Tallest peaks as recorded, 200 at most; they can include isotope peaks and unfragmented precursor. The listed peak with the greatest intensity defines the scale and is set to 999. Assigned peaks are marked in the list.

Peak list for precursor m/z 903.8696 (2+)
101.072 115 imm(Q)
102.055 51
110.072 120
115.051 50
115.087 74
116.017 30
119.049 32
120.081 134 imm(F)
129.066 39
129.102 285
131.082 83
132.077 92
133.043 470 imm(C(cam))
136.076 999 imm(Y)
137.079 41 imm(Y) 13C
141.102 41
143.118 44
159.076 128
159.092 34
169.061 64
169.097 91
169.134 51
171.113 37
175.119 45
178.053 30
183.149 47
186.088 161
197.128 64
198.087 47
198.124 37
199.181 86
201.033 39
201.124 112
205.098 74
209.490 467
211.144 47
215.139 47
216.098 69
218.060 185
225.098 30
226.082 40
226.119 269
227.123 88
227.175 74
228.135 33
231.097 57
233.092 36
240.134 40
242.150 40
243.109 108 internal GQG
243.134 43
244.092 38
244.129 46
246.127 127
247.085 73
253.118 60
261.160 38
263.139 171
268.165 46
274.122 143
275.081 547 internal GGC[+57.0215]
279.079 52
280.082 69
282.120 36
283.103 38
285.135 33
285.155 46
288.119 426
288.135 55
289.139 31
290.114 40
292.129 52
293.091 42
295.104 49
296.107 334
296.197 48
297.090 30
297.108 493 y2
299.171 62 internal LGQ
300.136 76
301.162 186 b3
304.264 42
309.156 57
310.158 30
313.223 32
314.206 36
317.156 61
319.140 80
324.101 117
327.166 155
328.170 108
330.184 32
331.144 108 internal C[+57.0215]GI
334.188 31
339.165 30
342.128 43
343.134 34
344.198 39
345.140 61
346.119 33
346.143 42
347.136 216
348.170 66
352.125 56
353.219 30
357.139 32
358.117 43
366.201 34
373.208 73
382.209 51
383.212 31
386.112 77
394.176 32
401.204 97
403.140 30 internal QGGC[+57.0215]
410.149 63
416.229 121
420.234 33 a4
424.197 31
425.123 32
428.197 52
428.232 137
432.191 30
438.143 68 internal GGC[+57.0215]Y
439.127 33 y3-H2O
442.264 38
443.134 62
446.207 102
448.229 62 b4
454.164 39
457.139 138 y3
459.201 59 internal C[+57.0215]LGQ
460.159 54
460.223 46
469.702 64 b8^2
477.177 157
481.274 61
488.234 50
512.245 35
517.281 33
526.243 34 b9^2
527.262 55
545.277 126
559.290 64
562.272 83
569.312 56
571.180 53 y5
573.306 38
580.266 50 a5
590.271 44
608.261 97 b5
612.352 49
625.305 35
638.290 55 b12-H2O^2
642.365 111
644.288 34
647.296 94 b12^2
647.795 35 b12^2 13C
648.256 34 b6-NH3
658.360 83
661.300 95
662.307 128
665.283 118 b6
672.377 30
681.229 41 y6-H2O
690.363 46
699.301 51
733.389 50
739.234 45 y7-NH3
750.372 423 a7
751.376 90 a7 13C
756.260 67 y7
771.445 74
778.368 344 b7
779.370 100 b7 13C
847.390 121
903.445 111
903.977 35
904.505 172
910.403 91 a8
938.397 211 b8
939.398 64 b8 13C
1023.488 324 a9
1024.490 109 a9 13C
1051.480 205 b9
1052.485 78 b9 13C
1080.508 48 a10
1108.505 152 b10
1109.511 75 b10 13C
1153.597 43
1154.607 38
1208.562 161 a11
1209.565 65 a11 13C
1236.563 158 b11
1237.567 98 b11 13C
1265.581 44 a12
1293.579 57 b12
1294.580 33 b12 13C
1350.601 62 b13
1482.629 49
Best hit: SGRFC[+57.0215]GIC[+57.0215]LGQGGC[+57.0215]YD
Certainty: 99%
PTMs: carbamidomethylation on C5, carbamidomethylation on C8 and carbamidomethylation on C14
Formula: C73H111N23O25S3
Calculated mass: 1805.7284 Da
Error: -2.1 ppm
Intensity explained: 41%
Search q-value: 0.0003
Observed mass: 1805.725 Da
Order taken from the database: S1-R3, Y15-D16

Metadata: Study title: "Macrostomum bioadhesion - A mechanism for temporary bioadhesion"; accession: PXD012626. The sample material stems from Macrostomum lignano. Experimental condition: strain: DV1. Proteolytic enzyme: trypsin. Data were collected with HCD fragmentation on Q Exactive.